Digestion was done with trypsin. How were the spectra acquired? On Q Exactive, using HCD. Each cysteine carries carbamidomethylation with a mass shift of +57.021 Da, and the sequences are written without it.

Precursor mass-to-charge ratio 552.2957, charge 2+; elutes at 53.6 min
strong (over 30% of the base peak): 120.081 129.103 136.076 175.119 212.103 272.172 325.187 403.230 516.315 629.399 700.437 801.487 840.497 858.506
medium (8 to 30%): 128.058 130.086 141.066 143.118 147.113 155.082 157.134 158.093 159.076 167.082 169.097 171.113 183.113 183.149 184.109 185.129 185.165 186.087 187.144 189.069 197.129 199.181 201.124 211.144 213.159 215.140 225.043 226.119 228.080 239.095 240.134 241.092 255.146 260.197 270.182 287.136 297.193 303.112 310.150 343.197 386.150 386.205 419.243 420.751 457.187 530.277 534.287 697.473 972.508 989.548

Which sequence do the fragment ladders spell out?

The precursor's neutral mass is 1102.577 Da, given m/z 552.2957 and charge 2+.

y series from the C-terminal end, starting value H2O + H+ (19.018):
y1 175.119: +156.101 = R
y3 403.230: +228.111 = perhaps D + L/I, or E + V, or M + P (order unknown)
y4 516.315: +113.085 = L/I
y5 629.399: +113.084 = L/I
y6 700.437: +71.038 = A
y7 801.487: +101.050 = T
y8 858.506: +57.019 = G
y9 989.548: +131.042 = M
Step from the final y ion to the whole peptide (MH+): 114.04 = perhaps N, or G + G

That gives [114.04]MGTALL[228.111]R; these steps do not settle the rest. L = Leu or Ile.

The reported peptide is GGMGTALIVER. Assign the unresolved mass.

GG accounts for the 114.04 gap (calc. 114.043).
VE accounts for the 228.111 gap (calc. 228.111).
Calculated mass 1102.580 Da; observed 1102.577 Da.

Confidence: 99%
Labelled peaks:
m/z 175.119: y1
m/z 403.230: y3
m/z 516.315: y4
m/z 629.399: y5
m/z 700.437: y6
m/z 801.487: y7
m/z 858.506: y8
m/z 989.548: y9
m/z 303.112: b4
m/z 158.093: y1-NH3
m/z 287.136: y2-NH3
m/z 386.205: y3-NH3
m/z 840.497: y8-H2O
m/z 420.751: y8-H2O²⁺
m/z 228.080: b3-H2O
m/z 386.150: b5-H2O
m/z 457.187: b6-H2O
m/z 141.066: internal GT-H2O
m/z 157.134: internal AL-CO
m/z 159.076: internal GT
m/z 185.129: internal AL
m/z 185.165: internal IV-CO
m/z 189.069: internal GM
m/z 213.159: internal IV
m/z 343.197: internal GTAL